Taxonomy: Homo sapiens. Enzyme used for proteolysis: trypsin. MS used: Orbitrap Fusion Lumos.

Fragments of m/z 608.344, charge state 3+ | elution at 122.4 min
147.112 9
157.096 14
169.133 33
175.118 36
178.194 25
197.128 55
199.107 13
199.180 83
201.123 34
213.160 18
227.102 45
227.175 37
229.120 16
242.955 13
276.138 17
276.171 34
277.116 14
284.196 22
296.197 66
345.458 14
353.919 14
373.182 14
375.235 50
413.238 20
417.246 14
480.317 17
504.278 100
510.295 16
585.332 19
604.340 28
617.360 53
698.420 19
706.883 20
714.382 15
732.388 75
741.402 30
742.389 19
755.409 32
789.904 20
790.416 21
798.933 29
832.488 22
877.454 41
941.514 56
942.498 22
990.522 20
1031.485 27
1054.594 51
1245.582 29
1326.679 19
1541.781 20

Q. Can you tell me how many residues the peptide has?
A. Number of residues: 17.

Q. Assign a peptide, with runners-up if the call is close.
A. LLSPMNLLSLHTASGLR
Reliability: 99%
Other possibilities: none in contention

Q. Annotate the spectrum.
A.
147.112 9 none
157.096 14 none
169.133 33 none
175.118 36 y1
178.194 25 none
197.128 55 none
199.107 13 none
199.180 83 a2
201.123 34 none
213.160 18 none
227.102 45 none
227.175 37 b2
229.120 16 none
242.955 13 none
276.138 17 none
276.171 34 none
277.116 14 none
284.196 22 none
296.197 66 b3-H2O
345.458 14 none
353.919 14 none
373.182 14 none
375.235 50 none
413.238 20 none
417.246 14 none
480.317 17 none
504.278 100 none
510.295 16 none
585.332 19 none
604.340 28 y6
617.360 53 none
698.420 19 none
706.883 20 y13++
714.382 15 none
732.388 75 none
741.402 30 y7
742.389 19 none
755.409 32 y14++
789.904 20 none
790.416 21 y15-NH3++
798.933 29 y15++
832.488 22 none
877.454 41 none
941.514 56 y9
942.498 22 none
990.522 20 none
1031.485 27 none
1054.594 51 y10
1245.582 29 none
1326.679 19 none
1541.781 20 none

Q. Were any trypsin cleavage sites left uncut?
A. Count: 0.